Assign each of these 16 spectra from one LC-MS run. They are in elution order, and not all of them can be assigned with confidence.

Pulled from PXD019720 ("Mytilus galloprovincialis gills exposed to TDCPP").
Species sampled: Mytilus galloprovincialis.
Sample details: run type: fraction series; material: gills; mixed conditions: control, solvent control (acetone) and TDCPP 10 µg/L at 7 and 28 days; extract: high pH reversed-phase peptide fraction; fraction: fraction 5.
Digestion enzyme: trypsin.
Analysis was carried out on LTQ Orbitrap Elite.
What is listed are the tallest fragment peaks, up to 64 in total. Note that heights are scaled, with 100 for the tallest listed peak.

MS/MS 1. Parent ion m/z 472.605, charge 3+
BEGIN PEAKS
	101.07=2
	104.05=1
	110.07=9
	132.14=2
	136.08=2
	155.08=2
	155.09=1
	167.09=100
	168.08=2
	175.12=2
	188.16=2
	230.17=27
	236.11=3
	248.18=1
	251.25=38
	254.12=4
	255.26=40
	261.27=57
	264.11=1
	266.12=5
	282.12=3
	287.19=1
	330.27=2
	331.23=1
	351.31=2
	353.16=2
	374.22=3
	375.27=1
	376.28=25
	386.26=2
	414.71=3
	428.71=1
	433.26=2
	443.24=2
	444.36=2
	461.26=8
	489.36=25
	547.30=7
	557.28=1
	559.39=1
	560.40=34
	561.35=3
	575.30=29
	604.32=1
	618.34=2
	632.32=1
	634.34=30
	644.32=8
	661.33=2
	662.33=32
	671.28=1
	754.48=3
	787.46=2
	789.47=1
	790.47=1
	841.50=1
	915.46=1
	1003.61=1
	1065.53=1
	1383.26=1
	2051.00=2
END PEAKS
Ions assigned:
560.40: y3
662.33: b5
634.34: a5
575.30: b4
230.17: intact tag
376.28: y1
489.36: y2
110.07: imm(H)
461.26: b3
644.32: b5-H2O
547.30: a4
374.22: b2
754.48: y4
433.26: a3
443.24: b3-H2O
353.16: internal SH[+57.0215]A
428.71: b6++
841.50: y5
287.19: b1
Leading candidate: [+229.1629]-GSSNSH[+57.0215]AIK[+229.1629] (90%)
Chemical formula: C54[13C]8H104N16[15N]2O19
Calculated monoisotopic mass: 1414.7934 Da
Order not fixed by the main ion series: none

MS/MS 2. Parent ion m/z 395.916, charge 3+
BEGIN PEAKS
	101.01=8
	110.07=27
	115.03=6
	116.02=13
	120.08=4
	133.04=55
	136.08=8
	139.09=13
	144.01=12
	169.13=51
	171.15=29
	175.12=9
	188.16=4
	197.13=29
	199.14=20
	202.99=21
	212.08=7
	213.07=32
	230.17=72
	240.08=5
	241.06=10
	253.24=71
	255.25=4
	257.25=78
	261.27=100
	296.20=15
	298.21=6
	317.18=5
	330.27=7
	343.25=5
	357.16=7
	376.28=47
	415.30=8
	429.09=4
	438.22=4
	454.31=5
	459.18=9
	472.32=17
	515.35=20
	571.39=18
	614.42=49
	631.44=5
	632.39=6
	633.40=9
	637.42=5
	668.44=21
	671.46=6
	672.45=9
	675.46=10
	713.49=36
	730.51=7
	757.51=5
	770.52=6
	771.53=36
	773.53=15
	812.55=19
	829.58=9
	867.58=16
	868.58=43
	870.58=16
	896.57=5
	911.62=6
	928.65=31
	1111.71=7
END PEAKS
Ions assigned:
230.17: intact tag
133.04: a1
614.42: y3-NH3
376.28: y1
713.49: y4-NH3
928.65: y6
515.35: y2-NH3
812.55: y5-NH3
296.20: internal PVV
829.58: y5
415.30: y5++
357.16: b3
730.51: y4
911.62: y6-NH3
298.21: internal VVV
240.08: b2-H2O
631.44: y3
454.31: internal VVVR
438.22: b4-H2O
Leading candidate: C[+57.0215]PVVVVRK[+229.1629] (99%)
Chemical formula: C50[13C]4H97N14[15N]O12S
Calculated monoisotopic mass: 1184.7266 Da
Order not fixed by the main ion series: C1-P2, V6-R7

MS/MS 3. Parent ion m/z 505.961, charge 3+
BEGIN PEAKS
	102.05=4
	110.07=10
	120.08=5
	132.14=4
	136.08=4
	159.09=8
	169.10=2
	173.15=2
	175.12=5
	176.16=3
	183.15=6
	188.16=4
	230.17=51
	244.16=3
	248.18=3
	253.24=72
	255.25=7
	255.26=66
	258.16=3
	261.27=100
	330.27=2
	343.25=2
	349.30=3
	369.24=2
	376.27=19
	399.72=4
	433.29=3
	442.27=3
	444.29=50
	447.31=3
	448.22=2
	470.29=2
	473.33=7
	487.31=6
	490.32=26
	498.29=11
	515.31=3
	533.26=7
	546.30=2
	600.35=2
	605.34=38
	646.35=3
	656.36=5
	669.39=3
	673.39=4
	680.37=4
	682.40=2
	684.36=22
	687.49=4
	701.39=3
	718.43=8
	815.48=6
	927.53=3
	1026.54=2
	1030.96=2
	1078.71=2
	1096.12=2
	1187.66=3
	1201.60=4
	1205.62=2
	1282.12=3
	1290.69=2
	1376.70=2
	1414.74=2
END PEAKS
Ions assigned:
230.17: intact tag
605.34: y4
490.32: y3
684.36: b3-NH3
376.27: y1
498.29: b2-NH3
718.43: y5
159.09: imm(W)
815.48: y6
673.39: a3
102.05: imm(E)
399.72: b4++
515.31: b2
258.16: b2++
433.29: y2
701.39: b3
1026.54: b6
Leading candidate: [+229.1629]-REWPIN[+0.9840]GGK[+229.1629] (99%)
Chemical formula: C63[13C]8H112N16[15N]2O18
Calculated monoisotopic mass: 1514.8611 Da
Order not fixed by the main ion series: R1-E2

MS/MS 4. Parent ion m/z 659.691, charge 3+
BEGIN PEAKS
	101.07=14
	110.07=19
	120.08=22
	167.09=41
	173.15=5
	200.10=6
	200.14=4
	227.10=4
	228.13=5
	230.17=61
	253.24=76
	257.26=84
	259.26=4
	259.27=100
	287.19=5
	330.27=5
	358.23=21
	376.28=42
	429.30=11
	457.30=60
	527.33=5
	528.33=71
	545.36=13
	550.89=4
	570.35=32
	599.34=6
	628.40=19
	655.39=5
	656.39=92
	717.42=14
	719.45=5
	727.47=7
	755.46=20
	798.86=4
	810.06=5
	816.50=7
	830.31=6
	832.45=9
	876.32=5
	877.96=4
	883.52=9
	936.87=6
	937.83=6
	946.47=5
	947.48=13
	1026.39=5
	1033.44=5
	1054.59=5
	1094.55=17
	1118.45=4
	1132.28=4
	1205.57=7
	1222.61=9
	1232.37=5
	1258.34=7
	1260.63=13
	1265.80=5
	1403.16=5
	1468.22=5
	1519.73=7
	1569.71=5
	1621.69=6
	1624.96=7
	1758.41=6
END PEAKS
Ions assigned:
656.39: b5
528.33: b4
230.17: intact tag
457.30: b3
376.28: y1
570.35: y2
120.08: imm(F)
358.23: b2
755.46: b6
110.07: imm(H)
628.40: a5
1094.55: y6
717.42: y3
101.07: imm(Q)
1260.63: b10
947.48: y5
429.30: a3
883.52: b7
832.45: y4
1222.61: y7
1205.57: y7-NH3
727.47: a6
200.10: internal AQ
287.19: b1
228.13: internal QV
200.14: internal QV-CO
Leading candidate: [+229.1629]-GAVAQVQFDDFH[+57.0215]K[+229.1629] (90%)
Chemical formula: C84[13C]8H139N21[15N]2O25
Calculated monoisotopic mass: 1976.0522 Da
Order not fixed by the main ion series: none

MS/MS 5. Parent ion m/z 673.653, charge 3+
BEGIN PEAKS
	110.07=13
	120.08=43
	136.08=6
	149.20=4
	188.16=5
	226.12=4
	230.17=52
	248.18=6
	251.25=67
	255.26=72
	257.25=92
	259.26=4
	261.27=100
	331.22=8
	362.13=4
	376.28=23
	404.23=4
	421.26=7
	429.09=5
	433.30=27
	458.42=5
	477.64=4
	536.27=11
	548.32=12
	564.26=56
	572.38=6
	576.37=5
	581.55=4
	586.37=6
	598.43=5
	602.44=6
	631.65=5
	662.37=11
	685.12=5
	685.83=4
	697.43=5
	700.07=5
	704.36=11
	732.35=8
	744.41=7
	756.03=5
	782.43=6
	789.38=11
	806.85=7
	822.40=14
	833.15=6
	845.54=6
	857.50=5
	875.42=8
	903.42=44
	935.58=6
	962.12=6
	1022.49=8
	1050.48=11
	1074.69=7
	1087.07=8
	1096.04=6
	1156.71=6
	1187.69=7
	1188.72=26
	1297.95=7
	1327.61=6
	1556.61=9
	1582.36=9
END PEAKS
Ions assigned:
564.26: b3
230.17: intact tag
903.42: b7
120.08: imm(F)
433.30: y2
376.28: y1
822.40: y5
548.32: y3
536.27: a3
789.38: b6
704.36: a5
662.37: y4
1050.48: b8
1022.49: a8
732.35: b5
875.42: a7
226.12: internal PAG
404.23: b2
Leading candidate: [+229.1629]-SSC[+57.0215]PAGNFFC[+57.0215]NN[+0.9840]GK[+229.1629] (98%)
Chemical formula: C80[13C]8H133N21[15N]2O27S2
Calculated monoisotopic mass: 2017.9392 Da
Order not fixed by the main ion series: S1-S2, P4-A5

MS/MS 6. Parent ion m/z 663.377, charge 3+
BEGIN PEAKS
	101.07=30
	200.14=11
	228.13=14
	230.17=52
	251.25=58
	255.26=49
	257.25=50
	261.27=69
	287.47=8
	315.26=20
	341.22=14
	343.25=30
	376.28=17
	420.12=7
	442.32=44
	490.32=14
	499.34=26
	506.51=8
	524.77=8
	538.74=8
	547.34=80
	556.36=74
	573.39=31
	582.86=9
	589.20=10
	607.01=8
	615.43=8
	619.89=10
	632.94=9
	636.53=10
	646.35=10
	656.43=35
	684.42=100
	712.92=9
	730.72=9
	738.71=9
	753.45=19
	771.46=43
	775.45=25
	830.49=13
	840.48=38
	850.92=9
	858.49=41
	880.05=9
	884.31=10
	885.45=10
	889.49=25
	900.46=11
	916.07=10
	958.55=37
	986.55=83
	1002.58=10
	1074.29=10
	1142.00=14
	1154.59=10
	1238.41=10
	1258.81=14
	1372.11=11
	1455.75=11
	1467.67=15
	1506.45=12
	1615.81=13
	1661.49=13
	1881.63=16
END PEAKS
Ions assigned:
684.42: b5
986.55: b8
547.34: y3
556.36: b4
230.17: intact tag
442.32: b2
771.46: b6
858.49: b7
840.48: b7-H2O
958.55: a8
656.43: a5
101.07: imm(Q)
343.25: b1
499.34: b3
889.49: y6
775.45: y5
315.26: a1
753.45: b6-H2O
376.28: y1
341.22: internal LNL
490.32: y2
228.13: internal LN
830.49: a7
200.14: internal LN-CO
1002.58: y7
Leading candidate: [+229.1629]-IVGGQSSQLNLN[+0.9840]GNK[+229.1629] (98%)
Chemical formula: C79[13C]8H148N22[15N]2O28
Calculated monoisotopic mass: 1987.1104 Da
Order not fixed by the main ion series: L11-N12

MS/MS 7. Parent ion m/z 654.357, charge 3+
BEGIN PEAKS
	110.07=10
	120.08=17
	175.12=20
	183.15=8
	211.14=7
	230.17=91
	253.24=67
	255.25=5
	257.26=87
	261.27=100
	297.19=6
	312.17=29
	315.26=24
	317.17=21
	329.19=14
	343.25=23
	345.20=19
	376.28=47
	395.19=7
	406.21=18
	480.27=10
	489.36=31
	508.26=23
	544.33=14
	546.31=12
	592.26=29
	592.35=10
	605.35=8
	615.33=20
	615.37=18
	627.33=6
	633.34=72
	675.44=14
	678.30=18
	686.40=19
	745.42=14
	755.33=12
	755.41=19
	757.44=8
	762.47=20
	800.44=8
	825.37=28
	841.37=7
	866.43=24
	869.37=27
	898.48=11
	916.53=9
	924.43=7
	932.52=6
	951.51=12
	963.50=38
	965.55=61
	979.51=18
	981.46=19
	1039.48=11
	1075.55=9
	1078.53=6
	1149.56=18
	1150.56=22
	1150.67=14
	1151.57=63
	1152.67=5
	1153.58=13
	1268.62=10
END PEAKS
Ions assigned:
230.17: intact tag
633.34: b4
376.28: y1
489.36: y2
762.47: y4
615.33: b4-H2O
675.44: y3
546.31: b3
898.48: b7
605.35: a4
Leading candidate: [+229.1629]-QSTSPPAETASWLK[+229.1629] (80%)

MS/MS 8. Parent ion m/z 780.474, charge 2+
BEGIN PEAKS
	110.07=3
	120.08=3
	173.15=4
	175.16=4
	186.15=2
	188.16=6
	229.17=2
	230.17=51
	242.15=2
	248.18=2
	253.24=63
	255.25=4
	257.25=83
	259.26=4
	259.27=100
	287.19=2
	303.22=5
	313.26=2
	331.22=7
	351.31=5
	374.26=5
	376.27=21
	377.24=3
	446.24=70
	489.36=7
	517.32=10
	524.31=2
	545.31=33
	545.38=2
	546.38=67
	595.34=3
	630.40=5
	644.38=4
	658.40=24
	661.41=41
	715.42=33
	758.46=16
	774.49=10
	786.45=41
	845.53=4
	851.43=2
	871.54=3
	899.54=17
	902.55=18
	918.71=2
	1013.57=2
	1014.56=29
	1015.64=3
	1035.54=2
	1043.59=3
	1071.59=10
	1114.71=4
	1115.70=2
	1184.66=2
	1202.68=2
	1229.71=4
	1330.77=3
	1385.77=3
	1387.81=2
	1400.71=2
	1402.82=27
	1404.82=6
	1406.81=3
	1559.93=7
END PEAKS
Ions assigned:
446.24: b2
546.38: y3
230.17: intact tag
786.45: b6
661.41: y4
545.31: b3
715.42: b5
1014.56: b8
658.40: b4
376.27: y1
902.55: y7
899.54: b7
758.46: a6
774.49: y5
1071.59: b9
517.32: a3
331.22: b1
489.36: y2
1559.93: precursor
303.22: a1
630.40: a4
1114.71: y9
644.38: y4-NH3
845.53: y6
871.54: a7
1015.64: y8
1043.59: a9
1184.66: b10
242.15: internal LGA
Leading candidate: [+229.1629]-TDVLGAIN[+0.9840]GIK[+229.1629] (99%)
Chemical formula: C64[13C]8H124N14[15N]2O21
Calculated monoisotopic mass: 1558.9336 Da
Order not fixed by the main ion series: none

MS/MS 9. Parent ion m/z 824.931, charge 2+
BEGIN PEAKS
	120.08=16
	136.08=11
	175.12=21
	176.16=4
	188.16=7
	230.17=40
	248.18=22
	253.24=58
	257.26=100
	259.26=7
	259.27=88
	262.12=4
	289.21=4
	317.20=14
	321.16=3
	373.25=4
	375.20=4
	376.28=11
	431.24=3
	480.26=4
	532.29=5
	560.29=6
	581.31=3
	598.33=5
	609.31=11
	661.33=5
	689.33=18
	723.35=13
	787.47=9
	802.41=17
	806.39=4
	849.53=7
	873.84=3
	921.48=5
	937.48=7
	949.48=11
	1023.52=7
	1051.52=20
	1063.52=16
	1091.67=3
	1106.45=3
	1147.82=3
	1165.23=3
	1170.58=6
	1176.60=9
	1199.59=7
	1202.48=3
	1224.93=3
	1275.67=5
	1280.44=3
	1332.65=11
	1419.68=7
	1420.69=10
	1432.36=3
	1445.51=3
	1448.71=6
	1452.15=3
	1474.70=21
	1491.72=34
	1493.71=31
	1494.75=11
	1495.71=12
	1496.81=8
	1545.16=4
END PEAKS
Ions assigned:
230.17: intact tag
175.12: y1
1051.52: b7
120.08: imm(F)
317.20: b1
723.35: b4
136.08: imm(Y)
1332.65: y10
609.31: b3
937.48: b6
1023.52: y8-NH3
598.33: y4
480.26: b2
289.21: a1
806.39: b5-H2O
321.16: y2-NH3
581.31: a3
Leading candidate: [+229.1629]-SYENTLNFLYR (99%)
Chemical formula: C73[13C]4H114N17[15N]O22
Calculated monoisotopic mass: 1647.8460 Da
Specificity: one end was not made by the enzyme
Order not fixed by the main ion series: T5-L6, F8-Y10

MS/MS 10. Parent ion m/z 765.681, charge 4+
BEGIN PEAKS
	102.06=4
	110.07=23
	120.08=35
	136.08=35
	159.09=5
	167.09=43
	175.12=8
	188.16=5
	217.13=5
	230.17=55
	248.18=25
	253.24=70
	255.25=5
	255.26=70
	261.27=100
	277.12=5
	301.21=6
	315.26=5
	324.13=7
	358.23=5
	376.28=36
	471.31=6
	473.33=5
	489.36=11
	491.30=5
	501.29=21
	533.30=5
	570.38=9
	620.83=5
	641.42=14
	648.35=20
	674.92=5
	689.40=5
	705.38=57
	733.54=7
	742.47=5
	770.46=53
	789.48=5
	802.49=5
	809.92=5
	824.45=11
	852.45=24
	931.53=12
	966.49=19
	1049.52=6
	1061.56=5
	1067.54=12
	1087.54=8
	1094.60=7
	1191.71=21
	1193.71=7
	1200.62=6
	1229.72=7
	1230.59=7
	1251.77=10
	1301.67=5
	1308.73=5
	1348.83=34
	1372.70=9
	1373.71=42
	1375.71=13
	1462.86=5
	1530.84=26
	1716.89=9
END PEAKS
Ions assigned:
230.17: intact tag
770.46: b5
376.28: y1
120.08: imm(F)
1348.83: y7
110.07: imm(H)
641.42: b4
1251.77: y6
570.38: b3
733.54: y2
471.31: b2
358.23: b1
742.47: a5
620.83: b8++
674.92: y7++
102.06: imm(E)
Leading candidate: [+229.1629]-QIVAEH[+57.0215]EFEAGTLPFEELK[+229.1629]K[+229.1629] (65%)

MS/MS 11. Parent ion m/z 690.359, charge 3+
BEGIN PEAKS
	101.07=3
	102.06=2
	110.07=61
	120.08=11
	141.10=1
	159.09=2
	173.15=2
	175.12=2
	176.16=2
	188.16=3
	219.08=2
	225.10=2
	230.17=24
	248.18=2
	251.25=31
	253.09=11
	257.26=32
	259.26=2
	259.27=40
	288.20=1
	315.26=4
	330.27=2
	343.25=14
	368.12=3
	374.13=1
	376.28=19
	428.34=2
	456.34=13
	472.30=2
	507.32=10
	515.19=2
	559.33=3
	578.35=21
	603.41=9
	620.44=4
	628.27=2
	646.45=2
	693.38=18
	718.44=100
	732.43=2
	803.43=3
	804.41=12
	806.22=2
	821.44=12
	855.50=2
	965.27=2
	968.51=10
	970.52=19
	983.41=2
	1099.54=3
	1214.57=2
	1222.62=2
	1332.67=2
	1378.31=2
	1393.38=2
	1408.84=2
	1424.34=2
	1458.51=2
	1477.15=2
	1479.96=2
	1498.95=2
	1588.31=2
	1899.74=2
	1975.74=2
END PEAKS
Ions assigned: nothing assigned
Leading candidate: not identified

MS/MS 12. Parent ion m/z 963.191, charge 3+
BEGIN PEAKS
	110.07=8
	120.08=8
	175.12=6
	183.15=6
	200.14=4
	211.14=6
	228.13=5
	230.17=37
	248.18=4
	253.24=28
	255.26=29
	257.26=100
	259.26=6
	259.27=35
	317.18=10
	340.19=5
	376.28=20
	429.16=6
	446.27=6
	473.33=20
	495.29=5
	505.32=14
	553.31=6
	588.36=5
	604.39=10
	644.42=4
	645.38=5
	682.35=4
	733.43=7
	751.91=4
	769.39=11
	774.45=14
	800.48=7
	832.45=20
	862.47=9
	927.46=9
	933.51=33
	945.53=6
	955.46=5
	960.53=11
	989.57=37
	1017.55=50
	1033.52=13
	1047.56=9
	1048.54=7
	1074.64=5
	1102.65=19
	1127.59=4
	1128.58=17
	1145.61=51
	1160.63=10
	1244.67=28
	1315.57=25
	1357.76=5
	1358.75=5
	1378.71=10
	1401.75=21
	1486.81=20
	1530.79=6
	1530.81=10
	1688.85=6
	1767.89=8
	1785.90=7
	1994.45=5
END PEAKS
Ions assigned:
1145.61: y10
1017.55: y9
230.17: intact tag
989.57: b5
1244.67: y11
1401.75: b9
1486.81: y13
1102.65: b6
1128.58: y10-NH3
774.45: y7
960.53: y8
1530.81: b10
1767.89: y16-H2O
1785.90: y16
175.12: y1
446.27: y4
1688.85: y15
429.16: internal PSDE
1358.75: y12 isotope
1357.76: y12
495.29: b5++
1127.59: y10-H2O
Leading candidate: [+229.1629]-AK[+229.1629]DTDLPSDELVQGWTNIALSR (75%)

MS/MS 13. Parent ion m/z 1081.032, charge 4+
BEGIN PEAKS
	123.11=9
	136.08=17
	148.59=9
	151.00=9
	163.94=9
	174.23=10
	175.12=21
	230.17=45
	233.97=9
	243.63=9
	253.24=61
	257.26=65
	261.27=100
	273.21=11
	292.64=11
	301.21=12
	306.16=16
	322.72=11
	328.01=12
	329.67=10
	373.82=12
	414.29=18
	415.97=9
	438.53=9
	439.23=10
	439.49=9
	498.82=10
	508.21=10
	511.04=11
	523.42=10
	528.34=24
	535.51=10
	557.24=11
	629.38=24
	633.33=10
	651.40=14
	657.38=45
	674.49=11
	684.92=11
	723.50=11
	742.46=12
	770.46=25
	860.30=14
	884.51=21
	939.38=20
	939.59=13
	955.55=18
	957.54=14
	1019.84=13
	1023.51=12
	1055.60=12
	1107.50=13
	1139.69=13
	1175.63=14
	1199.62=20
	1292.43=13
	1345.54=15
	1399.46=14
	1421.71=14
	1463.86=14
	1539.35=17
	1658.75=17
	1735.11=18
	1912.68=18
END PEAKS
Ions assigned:
230.17: intact tag
657.38: b4
770.46: b5
528.34: b3
629.38: a4
175.12: y1
884.51: b6
939.38: y7
414.29: b2
955.55: b7
136.08: imm(Y)
306.16: y2
1345.54: y10
742.46: a5
301.21: b1
273.21: a1
Leading candidate: [+229.1629]-AINELNAQYATEVDRIQAEMQK[+229.1629]NYEMQMNEMR via the M+1 peak (90%)
Chemical formula: C176[13C]8H297N49[15N]2O60S4
Calculated monoisotopic mass: 4319.0849 Da
Order not fixed by the main ion series: Q8-K22, N23-E25, M26-E30

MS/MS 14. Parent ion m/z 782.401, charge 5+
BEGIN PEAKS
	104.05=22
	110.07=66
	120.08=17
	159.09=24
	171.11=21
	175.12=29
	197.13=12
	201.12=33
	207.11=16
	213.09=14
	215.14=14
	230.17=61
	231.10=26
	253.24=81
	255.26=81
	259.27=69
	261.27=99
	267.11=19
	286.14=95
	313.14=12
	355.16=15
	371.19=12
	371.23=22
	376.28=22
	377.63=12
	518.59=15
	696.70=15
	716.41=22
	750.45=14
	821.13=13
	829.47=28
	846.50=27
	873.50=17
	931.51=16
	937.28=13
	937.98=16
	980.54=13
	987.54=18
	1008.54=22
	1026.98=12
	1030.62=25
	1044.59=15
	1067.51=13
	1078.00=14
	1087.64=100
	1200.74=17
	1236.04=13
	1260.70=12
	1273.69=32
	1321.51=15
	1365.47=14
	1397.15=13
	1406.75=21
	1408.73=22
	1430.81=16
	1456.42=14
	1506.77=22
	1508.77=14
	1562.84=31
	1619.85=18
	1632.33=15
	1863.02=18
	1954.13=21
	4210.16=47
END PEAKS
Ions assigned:
1087.64: y8
286.14: b3
110.07: imm(H)
230.17: intact tag
175.12: y1
829.47: y5-NH3
846.50: y5
1030.62: y7
159.09: imm(W)
104.05: imm(M)
1406.75: b10
171.11: b2
1619.85: b12
120.08: imm(F)
1200.74: y9
1430.81: y11
1067.51: y17-H2O++
371.19: internal EIGA
1260.70: b9-NH3
Leading candidate: IGDISFWK[+229.1629]TEVNHETDNMMTEIGALNEAK[+229.1629]R (90%)
Chemical formula: C164[13C]8H273N43[15N]2O54S2
Calculated monoisotopic mass: 3906.9650 Da
Order not fixed by the main ion series: I1-G2, I4-E10, V11-N12, H13-M19, T20-E21, A24-L25, N26-K29

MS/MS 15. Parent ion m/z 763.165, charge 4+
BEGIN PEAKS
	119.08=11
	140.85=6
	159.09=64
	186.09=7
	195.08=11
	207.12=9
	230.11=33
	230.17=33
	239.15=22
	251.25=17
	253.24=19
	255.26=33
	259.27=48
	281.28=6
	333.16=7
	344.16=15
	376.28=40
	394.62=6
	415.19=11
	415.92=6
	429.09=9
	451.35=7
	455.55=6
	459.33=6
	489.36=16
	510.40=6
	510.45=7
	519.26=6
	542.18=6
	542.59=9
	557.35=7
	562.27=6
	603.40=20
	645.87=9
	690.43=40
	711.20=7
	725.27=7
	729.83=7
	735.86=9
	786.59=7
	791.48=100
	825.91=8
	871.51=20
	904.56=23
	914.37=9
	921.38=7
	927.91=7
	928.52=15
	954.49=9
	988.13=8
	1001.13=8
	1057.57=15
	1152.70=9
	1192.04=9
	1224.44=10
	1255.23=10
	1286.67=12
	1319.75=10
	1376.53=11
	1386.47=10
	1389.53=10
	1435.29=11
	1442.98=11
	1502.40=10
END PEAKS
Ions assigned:
791.48: y5
159.09: imm(W)
690.43: y4
376.28: y1
230.17: intact tag
230.11: b2
904.56: y6
603.40: y3
489.36: y2
344.16: b3
415.19: b4
333.16: internal NAF
562.27: b5
Leading candidate: TQNAFLADVK[+229.1629]DVAENNWITSNLK[+229.1629] (90%)
Chemical formula: C130[13C]8H219N33[15N]2O42
Calculated monoisotopic mass: 3048.6286 Da
Order not fixed by the main ion series: T1-Q2, L6-W17

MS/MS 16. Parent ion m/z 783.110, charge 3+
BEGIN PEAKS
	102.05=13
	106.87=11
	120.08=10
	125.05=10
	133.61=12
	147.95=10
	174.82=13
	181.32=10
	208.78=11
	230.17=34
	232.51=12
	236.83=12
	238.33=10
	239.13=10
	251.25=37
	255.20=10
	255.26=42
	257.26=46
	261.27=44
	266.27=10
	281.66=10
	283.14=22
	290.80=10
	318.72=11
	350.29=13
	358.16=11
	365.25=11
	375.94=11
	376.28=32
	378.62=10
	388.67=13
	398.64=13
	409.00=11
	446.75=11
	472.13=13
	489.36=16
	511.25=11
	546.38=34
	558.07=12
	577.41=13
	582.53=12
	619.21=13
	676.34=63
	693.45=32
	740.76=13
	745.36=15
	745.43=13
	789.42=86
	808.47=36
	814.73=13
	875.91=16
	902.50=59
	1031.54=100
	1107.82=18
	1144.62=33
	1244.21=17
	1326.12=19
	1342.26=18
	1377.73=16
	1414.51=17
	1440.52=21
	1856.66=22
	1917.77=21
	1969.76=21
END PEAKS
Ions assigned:
1031.54: b7
789.42: b5
676.34: b4
902.50: b6
808.47: y5
230.17: intact tag
546.38: y3
1144.62: b8
376.28: y1
693.45: y4
283.14: internal PGQ
489.36: y2
102.05: imm(E)
511.25: internal PGQID
120.08: imm(F)
Leading candidate: [+229.1629]-SESE[+14.0157]LLELPGQIDFGLK[+229.1629] (45%) / [+229.1629]-SE[+14.0157]SELLELPGQIDFGLK[+229.1629] (40%)